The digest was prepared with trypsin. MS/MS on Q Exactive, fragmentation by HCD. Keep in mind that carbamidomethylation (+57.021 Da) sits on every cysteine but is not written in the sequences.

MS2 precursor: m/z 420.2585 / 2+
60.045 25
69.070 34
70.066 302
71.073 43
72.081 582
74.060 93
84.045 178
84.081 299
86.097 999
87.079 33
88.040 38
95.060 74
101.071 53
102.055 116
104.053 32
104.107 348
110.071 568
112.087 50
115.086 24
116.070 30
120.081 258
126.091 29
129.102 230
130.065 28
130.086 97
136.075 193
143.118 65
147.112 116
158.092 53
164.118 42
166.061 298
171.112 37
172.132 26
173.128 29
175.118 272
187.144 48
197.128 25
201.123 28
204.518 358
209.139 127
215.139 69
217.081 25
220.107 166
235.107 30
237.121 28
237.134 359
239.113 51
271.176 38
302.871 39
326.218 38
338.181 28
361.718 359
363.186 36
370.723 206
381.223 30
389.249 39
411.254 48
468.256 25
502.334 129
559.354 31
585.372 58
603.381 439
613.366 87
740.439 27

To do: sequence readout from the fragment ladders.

The precursor ion (m/z 420.2585, charge 2+) has a neutral mass of 838.502 Da.

y series, read from the C-terminus, beginning at water plus a proton (19.018):
y1 175.118: +156.100 = R
y3 389.249: +214.131 = a gap, perhaps L/I + T
y4 502.334: +113.085 = L/I
y5 603.381: +101.047 = T
y6 740.439: +137.058 = H
Going from the last y ion to the whole peptide (MH+): 99.07 = V

b ladder, read from the N-terminal end, beginning with a proton (1.007):
b2 237.134: +236.127 = a gap, perhaps H + V
b3 338.181: +101.047 = T

What the steps support is VHTL[gap 214.131]R; they leave the rest open. Each L may be isoleucine.

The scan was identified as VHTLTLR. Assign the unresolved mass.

214.131: TL, 214.132 by calculation
The whole peptide comes to 838.502 Da, against 838.502 measured.

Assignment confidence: confident, 98%
Annotation:
* 72.08 = imm. V
* 74.06 = imm. T
* 86.10 = imm. L/I
* 110.07 = imm. H
* 112.09 = imm. R-NH3
* 158.09 = y1-NH3
* 175.12 = y1
* 187.14 = internal TL-CO
* 197.13 = internal TL-H2O
* 209.14 = a2
* 215.14 = internal TL
* 237.13 = b2
* 239.11 = internal HT
* 271.18 = y2-NH3
* 338.18 = b3
* 361.72 = y6-H2O²⁺
* 370.72 = y6²⁺
* 389.25 = y3
* 411.25 = precursor-H2O²⁺
* 502.33 = y4
* 585.37 = y5-H2O
* 603.38 = y5
* 740.44 = y6